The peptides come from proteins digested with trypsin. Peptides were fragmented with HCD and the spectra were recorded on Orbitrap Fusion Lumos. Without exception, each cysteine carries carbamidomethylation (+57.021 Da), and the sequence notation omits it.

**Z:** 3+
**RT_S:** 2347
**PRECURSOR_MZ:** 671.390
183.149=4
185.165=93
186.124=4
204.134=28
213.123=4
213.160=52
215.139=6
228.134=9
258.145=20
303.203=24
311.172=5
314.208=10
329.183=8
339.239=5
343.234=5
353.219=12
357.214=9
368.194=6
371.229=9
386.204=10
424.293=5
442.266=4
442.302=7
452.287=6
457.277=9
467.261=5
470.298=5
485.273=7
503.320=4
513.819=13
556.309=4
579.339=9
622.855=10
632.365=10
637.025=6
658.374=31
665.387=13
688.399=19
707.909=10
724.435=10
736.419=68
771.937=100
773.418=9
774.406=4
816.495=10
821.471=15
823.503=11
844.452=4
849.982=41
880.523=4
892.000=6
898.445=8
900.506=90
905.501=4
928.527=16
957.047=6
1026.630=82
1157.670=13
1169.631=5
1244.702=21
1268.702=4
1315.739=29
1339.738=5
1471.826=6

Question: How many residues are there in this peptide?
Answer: Residues: 22.

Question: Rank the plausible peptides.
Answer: VLTGVAGVASMPLKGGATVVGK (almost certain, 99%)

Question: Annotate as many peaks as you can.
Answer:
y2+: 204.134
y3+: 303.203
y5+: 503.320
y8+: 688.399
y9+: 816.495
y11+: 1026.630
y11++: 513.819
y12+: 1157.670
y12++: 579.339
y13+: 1244.702
y13++: 622.855
y14+: 1315.739
y14++: 658.374
y15++: 707.909
y16+: 1471.826
y16++: 736.419
y17++: 771.937
y18++: 821.471
y19++: 849.982
y20++: 900.506
y21++: 957.047
b2+: 213.160
b3+: 314.208
b4+: 371.229
b5+: 470.298
y2-H2O+: 186.124
y20-NH3++: 892.000
b4-H2O+: 353.219
b5-H2O+: 452.287
a2+: 185.165
a4+: 343.234
a5+: 442.302
prec-H2O+++: 665.387
internal-LT: 215.139
internal-GVA: 228.134
internal-TGV: 258.145
internal-TGVA: 329.183
internal-PLK: 339.239
internal-TVVG: 357.214